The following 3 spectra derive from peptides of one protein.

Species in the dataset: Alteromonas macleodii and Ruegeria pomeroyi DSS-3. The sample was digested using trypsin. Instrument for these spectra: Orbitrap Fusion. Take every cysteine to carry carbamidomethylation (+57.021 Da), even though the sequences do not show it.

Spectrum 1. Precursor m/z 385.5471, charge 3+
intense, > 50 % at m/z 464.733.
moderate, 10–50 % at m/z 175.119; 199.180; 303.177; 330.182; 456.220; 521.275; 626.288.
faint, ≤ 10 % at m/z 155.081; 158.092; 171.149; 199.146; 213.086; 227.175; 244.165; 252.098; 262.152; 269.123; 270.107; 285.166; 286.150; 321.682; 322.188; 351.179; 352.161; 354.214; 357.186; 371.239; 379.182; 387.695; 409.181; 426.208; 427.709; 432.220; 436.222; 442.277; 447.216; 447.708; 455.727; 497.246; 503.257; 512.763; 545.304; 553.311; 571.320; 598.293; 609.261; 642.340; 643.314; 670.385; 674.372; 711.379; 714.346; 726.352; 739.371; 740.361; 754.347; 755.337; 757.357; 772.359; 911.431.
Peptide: LIGPDRAEQR (99%)
Labelled peaks: {"y1": 175.119, "y2": 303.177, "y3": 432.220, "y4": 503.257, "y5(2+)": 330.182, "y6(2+)": 387.695, "y7(2+)": 436.222, "y8(2+)": 464.733, "y9(2+)": 521.275, "b2": 227.175, "y1-NH3": 158.092, "y2-H2O": 285.166, "y2-NH3": 286.150, "y6-NH3": 757.357, "y6-NH3(2+)": 379.182, "y7-NH3(2+)": 427.709, "y8-NH3": 911.431, "y8-H2O(2+)": 455.727, "y8-NH3(2+)": 456.220, "y9-NH3(2+)": 512.763, "a2": 199.180, "int. GP": 155.081, "int. PD": 213.086, "int. GPD": 270.107, "int. RAE": 357.186, "int. GPDR": 426.208}

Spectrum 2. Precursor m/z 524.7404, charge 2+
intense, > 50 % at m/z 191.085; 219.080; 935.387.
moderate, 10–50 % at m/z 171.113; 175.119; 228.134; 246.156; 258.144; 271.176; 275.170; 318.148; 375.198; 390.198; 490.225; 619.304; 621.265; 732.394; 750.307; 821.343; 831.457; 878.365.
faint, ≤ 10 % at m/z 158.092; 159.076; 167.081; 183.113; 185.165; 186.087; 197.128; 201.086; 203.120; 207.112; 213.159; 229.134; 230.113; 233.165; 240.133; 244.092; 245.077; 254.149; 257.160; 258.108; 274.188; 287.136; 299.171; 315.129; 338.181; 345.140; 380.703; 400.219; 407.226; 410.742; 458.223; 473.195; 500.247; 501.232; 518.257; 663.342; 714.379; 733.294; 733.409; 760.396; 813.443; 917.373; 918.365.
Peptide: LGGAEMDEAR (99%)
Labelled peaks: {"y1": 175.119, "y2": 246.156, "y3": 375.198, "y4": 490.225, "y5": 621.265, "y6": 750.307, "y7": 821.343, "y8": 878.365, "y9": 935.387, "b2": 171.113, "b3": 228.134, "b4": 299.171, "y1-NH3": 158.092, "y4-NH3": 473.195, "y9-H2O": 917.373, "y9-NH3": 918.365, "a4": 271.176, "int. GGA": 186.087, "int. AE": 201.086, "int. DE": 245.077, "int. GAE": 258.108, "int. GGAE": 315.129}
Probably co-isolated: SMVLTQDQK, charge 2, m/z 525.27; its peaks: b2 219.080, y2 275.170, b3 318.148, y3 390.198, y4 518.257, y5 619.304, y7 831.457

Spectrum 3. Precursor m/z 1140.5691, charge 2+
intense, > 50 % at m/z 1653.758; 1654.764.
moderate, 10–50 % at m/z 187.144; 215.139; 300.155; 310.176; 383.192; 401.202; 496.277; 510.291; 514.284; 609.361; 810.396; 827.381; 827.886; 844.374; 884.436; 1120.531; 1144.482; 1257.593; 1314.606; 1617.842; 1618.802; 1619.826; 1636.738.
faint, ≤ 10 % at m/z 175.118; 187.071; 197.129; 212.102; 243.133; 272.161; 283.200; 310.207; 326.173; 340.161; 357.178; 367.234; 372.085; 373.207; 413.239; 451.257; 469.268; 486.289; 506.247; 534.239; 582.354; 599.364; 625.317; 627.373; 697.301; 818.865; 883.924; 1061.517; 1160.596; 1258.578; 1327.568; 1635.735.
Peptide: TLGELLPNQGHYFNADSLYK (99%)
Labelled peaks: {"y2": 310.176, "y4": 510.291, "y5": 625.317, "y7": 810.396, "y9": 1120.531, "y10": 1257.593, "y11": 1314.606, "y14": 1653.758, "y14(2+)": 827.381, "y15(2+)": 883.924, "b2": 215.139, "b3": 272.161, "b4": 401.202, "b5": 514.284, "b6": 627.373, "b11": 1160.596, "y14-H2O": 1635.735, "y14-NH3": 1636.738, "y14-NH3(2+)": 818.865, "b2-H2O": 197.129, "b4-H2O": 383.192, "b5-H2O": 496.277, "b6-H2O": 609.361, "a2": 187.144, "a4": 373.207, "a5": 486.289, "int. GE": 187.071, "int. PN": 212.102, "int. EL": 243.133, "int. LGE": 300.155, "int. PNQ": 340.161, "int. LGEL": 413.239, "int. PNQGH": 534.239, "int. PNQGHY": 697.301, "y14(2+) isotope": 827.886, "y14 isotope": 1654.764}

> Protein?
Aminotransferase, class V (SPO1916, Q5LS54, Ruegeria pomeroyi).

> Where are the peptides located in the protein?
LGGAEMDEAR (62-71), TLGELLPNQGHYFNADSLYK (236-255), LIGPDRAEQR (325-334).

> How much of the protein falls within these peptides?
A total of 40 of 407 residues (10%).